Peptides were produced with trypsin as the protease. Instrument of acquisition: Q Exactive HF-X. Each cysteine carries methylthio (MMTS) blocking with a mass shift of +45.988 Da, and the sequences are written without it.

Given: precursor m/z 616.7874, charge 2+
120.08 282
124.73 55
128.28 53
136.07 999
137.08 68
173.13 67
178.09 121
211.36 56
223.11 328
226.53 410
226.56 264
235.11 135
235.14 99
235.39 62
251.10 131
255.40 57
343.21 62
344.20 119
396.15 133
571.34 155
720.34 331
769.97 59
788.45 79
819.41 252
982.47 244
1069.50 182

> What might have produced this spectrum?
  YSYVCPDLVK - 0.99

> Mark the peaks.
571.34: y5
720.34: y6
819.41: y7
982.47: y8
1069.50: y9
251.10: b2
396.15: b3-H2O
223.11: a2
136.07: imm Y
137.08: imm Y isotope

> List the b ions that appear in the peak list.
b2.

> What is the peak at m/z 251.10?
The ion b2 gives the peak at m/z 251.10; it corresponds to the first 2 residues (YS), charge 1+.